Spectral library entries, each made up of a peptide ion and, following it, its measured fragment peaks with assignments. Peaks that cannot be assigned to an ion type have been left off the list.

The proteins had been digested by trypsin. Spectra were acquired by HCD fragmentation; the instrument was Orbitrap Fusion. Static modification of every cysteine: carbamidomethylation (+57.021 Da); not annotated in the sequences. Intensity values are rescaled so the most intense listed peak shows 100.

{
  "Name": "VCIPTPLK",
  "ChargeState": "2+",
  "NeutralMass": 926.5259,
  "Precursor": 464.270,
  "ms2": [[828.464,29,"y7"],[668.434,63,"y6"],[650.424,6,"y6-H2O"],[555.350,89,"y5"],[537.339,22,"y5-H2O"],[458.298,10,"y4"],[373.190,6,"b3"],[357.250,94,"y3"],[339.240,5,"y3-H2O"],[260.197,10,"y2"],[260.106,100,"b2"],[232.111,22,"a2"],[147.113,46,"y1"],[130.086,23,"y1-NH3"],[129.102,40,"y1-H2O"]]
}
Conf.: firm

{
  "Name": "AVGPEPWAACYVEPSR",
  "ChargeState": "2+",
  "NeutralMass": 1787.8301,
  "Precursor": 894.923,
  "ms2": [[1618.730,7,"y14"],[1561.702,4,"y13"],[1465.658,7,"y12 M+1"],[1464.650,7,"y12"],[1335.612,100,"y11"],[1238.560,16,"y10"],[1052.481,54,"y9"],[981.443,50,"y8"],[910.407,26,"y7"],[750.374,13,"y6"],[668.310,35,"y11 2+"],[587.314,9,"y5"],[488.246,19,"y4"],[454.230,9,"b5"],[436.219,5,"b5-H2O"],[426.236,6,"a5"],[426.212,5,"internal PWAA"],[383.192,7,"internal VGPE"],[359.203,46,"y3"],[355.176,13,"internal PWA"],[342.177,4,"y3-NH3"],[284.139,21,"internal PW"],[284.123,30,"internal GPE"],[266.113,5,"internal GPE-H2O"],[263.139,4,"internal YV"],[256.144,15,"internal PW-CO"],[254.150,4,"internal VGP"],[229.118,5,"internal VE"],[228.134,7,"b3"],[227.102,19,"internal PE"],[201.123,11,"internal VE-CO"],[199.107,10,"internal PE-CO"],[185.092,4,"internal PS"],[175.118,13,"y1"],[171.112,10,"b2"],[159.091,4,"immonium W"],[155.081,17,"internal GP"]]
}
Conf.: firm

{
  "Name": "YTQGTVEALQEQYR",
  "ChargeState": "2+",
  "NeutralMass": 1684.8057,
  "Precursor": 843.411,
  "ms2": [[1421.696,14,"y12"],[1405.684,15,"y12-NH3 M+1"],[1404.674,10,"y12-NH3"],[1293.641,85,"y11"],[1276.631,14,"y11-H2O M+1"],[1275.628,12,"y11-H2O"],[1236.619,34,"y10"],[1135.573,59,"y9"],[1036.504,100,"y8"],[1018.492,13,"y8-H2O"],[907.462,63,"y7"],[836.425,50,"y6"],[723.341,54,"y5"],[702.352,13,"y12-H2O 2+"],[595.283,20,"y4"],[466.239,17,"y3"],[442.230,13,"internal EALQ"],[375.166,20,"b3-H2O"],[338.181,21,"y2"],[287.135,16,"internal TQG"],[269.124,16,"internal TQG-H2O"],[265.118,19,"b2"],[247.108,27,"b2-H2O"],[237.123,31,"a2"],[175.119,40,"y1"]]
}
Conf.: firm

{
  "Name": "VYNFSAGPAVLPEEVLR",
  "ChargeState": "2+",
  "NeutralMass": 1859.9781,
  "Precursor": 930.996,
  "ms2": [[1598.851,5,"y15"],[1484.807,12,"y14"],[1337.739,50,"y13"],[1250.707,46,"y12"],[1179.670,100,"y11"],[1122.649,78,"y10"],[1025.594,5,"y9"],[954.559,15,"y8"],[855.491,42,"y7"],[742.408,51,"y6"],[739.339,3,"b7"],[725.382,3,"y6-NH3"],[721.329,3,"b7-H2O"],[682.319,4,"b6"],[664.308,4,"b6-H2O"],[524.249,7,"b4"],[516.313,7,"y4"],[496.255,6,"a4"],[425.181,7,"internal YNF"],[387.271,8,"y3"],[377.181,33,"b3"],[349.150,8,"internal NFS"],[331.140,12,"internal NFS-H2O"],[297.155,3,"internal AGPA"],[288.202,6,"y2"],[278.113,22,"internal YN"],[268.165,4,"internal PAV"],[263.138,19,"b2"],[262.118,11,"internal NF"],[235.143,23,"a2"],[234.123,15,"internal NF-CO"],[229.117,4,"internal EV"],[226.118,7,"internal AGP"],[216.097,3,"internal SAG"],[211.143,3,"internal LP"],[201.123,7,"internal EV-CO"],[183.148,3,"internal LP-CO"],[175.118,10,"y1"],[169.097,3,"internal PA"]]
}
Conf.: firm